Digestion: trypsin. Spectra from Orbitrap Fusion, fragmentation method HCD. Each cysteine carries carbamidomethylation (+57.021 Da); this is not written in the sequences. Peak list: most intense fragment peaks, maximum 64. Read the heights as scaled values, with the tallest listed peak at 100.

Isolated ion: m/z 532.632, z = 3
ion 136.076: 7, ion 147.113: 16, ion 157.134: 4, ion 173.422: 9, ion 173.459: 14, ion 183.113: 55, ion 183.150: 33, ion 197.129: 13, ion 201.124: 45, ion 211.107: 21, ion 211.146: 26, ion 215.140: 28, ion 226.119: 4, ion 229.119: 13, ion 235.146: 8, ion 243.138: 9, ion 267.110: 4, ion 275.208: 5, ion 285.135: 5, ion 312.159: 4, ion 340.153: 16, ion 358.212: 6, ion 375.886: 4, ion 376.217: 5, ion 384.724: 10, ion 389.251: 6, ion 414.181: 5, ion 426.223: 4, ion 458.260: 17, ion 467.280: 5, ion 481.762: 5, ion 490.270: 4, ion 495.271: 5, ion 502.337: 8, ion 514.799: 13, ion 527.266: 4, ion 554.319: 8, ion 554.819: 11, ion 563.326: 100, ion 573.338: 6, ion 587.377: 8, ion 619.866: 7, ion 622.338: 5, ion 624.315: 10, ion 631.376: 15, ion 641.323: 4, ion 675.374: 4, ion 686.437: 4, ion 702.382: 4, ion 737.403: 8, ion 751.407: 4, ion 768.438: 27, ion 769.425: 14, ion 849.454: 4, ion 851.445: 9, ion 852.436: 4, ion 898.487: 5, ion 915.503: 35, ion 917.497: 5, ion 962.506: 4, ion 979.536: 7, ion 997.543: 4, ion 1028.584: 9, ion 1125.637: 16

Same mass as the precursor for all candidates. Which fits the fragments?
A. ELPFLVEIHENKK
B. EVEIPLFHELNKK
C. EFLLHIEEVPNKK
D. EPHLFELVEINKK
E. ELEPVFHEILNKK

B, EVEIPLFHELNKK. Matched ions (b and y): 6 for A, 15 for B, 3 for C, 6 for D and 8 for E.

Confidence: very high, 99%
Annotation: y1 = 147.113 | y2 = 275.208 | y3 = 389.251 | y4 = 502.337 | y5 = 631.376 | y6 = 768.438 | y6(2+) = 384.724 | y7 = 915.503 | y7(2+) = 458.260 | y8 = 1028.584 | y8(2+) = 514.799 | y9 = 1125.637 | y9(2+) = 563.326 | y10(2+) = 619.866 | b2 = 229.119 | y6-17 = 751.407 | y7-17 = 898.487 | y9-18(2+) = 554.319 | y9-17(2+) = 554.819 | y11-18(2+) = 675.374 | b2-18 = 211.107 | b3-18 = 340.153 | a2 = 201.124 | int. IP-28 = 183.150 | int. IP = 211.146 | int. HE = 267.110 | int. FH = 285.135 | int. PLF = 358.212 | int. FHE = 414.181 | int. PLFH = 495.271 | int. LFHE = 527.266 | int. PLFHE = 624.315 | int. PLFHEL = 737.403